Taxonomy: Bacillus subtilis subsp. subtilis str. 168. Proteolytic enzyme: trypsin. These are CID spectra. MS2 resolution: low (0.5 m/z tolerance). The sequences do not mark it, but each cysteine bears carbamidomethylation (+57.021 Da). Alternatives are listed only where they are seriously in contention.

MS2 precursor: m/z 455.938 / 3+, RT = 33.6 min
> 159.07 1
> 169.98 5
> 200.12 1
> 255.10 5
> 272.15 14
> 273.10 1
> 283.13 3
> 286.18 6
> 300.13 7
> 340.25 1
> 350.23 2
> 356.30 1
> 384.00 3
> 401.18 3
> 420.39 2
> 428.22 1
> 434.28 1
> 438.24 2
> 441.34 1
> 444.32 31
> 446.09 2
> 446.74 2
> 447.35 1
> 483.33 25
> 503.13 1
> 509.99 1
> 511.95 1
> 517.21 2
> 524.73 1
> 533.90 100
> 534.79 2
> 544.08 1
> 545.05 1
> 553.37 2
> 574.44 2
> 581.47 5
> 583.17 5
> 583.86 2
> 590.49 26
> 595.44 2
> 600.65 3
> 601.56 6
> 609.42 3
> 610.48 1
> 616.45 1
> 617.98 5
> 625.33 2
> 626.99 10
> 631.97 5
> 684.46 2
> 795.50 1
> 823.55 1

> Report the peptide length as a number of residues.
Residues: 12.

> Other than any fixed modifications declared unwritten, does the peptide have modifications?
None.

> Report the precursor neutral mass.
From (m/z − 1.00728) × 3 we get 1364.792 Da.

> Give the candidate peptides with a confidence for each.
WITPLGRLGQPK
Conf.: 99%

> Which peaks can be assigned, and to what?
a2+ 272.15
b2+ 300.13
b3+ 401.18
y9++ 483.33
y10++ 533.90
y11-H2O++ 581.47
y11++ 590.49

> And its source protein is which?
Uncharacterized oxidoreductase YxbG (yxbG, P46331), residues 214 to 225.